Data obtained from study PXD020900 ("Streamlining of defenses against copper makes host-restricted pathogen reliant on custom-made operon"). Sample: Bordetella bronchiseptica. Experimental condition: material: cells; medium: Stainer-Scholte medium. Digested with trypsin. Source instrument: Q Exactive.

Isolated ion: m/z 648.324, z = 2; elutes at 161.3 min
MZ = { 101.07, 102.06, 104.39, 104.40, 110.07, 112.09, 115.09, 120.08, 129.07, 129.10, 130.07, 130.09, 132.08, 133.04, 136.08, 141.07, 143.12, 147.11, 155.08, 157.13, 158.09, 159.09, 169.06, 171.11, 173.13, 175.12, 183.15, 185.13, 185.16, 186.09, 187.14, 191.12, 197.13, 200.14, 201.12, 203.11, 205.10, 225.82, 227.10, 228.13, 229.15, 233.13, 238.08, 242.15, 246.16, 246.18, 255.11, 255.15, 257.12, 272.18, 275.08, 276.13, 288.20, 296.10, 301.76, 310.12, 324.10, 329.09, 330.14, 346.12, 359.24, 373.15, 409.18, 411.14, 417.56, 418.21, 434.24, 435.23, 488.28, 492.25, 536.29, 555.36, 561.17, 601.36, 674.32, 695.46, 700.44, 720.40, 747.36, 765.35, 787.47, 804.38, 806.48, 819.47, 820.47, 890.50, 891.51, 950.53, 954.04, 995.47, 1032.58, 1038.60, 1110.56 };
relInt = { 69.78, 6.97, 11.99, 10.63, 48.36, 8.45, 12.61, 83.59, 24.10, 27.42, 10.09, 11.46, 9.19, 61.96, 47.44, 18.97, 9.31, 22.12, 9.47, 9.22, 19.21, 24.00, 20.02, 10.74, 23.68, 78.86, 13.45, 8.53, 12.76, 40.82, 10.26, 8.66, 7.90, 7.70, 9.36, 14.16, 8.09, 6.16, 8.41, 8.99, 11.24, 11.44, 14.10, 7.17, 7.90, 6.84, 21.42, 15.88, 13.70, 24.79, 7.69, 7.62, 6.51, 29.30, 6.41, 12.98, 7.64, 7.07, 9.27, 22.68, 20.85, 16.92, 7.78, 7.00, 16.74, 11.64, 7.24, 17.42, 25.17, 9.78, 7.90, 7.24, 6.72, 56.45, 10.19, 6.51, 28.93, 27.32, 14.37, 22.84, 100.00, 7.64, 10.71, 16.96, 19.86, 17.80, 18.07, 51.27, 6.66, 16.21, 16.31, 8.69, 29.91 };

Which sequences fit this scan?
ANC[+57.0215]YSVLEALR
Estimated confidence: high

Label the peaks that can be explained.
mz,ion
102.06,imm E
112.09,imm R-NH3
133.04,imm C(cam)
136.08,imm Y
158.09,a2+
169.06,b2-NH3+
175.12,y1+
186.09,b2+
288.20,y2+
329.09,b3-NH3+
346.12,b3+
359.24,y3+
411.14,internal-C[+57.0215]YS
488.28,y4+
601.36,y5+
700.44,y6+
787.47,y7+
950.53,y8+
1110.56,y9+
Probable co-eluting peptide: GAQFAVALTPYR [z=2] - b2+ 129.07, b3+ 257.12, y3+ 435.23, y4+ 536.29, y6+ 720.40, y7+ 819.47, y8+ 890.50